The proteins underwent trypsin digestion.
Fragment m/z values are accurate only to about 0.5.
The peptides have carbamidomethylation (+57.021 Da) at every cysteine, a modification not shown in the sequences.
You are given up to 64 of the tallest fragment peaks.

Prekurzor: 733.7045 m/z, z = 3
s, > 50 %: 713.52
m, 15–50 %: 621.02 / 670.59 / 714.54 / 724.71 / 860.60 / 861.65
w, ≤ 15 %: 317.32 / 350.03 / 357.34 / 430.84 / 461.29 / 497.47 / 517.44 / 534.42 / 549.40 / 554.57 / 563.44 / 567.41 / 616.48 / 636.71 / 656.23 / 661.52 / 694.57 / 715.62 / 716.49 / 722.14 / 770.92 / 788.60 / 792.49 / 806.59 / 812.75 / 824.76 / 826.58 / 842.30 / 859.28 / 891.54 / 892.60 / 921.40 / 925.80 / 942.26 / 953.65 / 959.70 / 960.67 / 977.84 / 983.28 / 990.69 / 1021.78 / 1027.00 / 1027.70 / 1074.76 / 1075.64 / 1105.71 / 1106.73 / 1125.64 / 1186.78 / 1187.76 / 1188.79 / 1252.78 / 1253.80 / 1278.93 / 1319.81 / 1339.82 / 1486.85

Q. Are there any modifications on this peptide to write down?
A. No.

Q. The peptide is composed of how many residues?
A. The peptide is 20 residues long.

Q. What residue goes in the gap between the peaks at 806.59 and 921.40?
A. Gap 114.81: aspartate (D), residue mass 115.03.

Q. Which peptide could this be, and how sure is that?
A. SFDKAKEDGFDVFPVAEAVK
Posterior probability: 0.99

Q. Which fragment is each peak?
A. 317.32 -> y(3)+ | 357.34 -> y(7)++ | 430.84 -> y(8)++ | 517.44 -> y(5)+ | 549.40 -> b(5)+ | 563.44 -> b(10)++ | 616.48 -> y(6)+ | 621.02 -> b(11)++ | 670.59 -> b(12)++ | 713.52 -> y(7)+ | 714.54 -> y(7)+ iso1 | 806.59 -> b(7)+ | 860.60 -> y(8)+ | 921.40 -> b(8)+ | 925.80 -> y(17)++ | 942.26 -> b(17)++ | 959.70 -> y(9)+ | 960.67 -> y(9)+ iso1 | 983.28 -> y(18)++ | 1074.76 -> y(10)+ | 1075.64 -> y(10)+ iso1 | 1125.64 -> b(10)+ | 1339.82 -> b(12)+ | 1486.85 -> b(13)+

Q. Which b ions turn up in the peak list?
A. b5, b7, b8, b10, b11, b12, b13 and b17.

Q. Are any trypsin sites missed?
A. 2 skipped, after K4 and K6.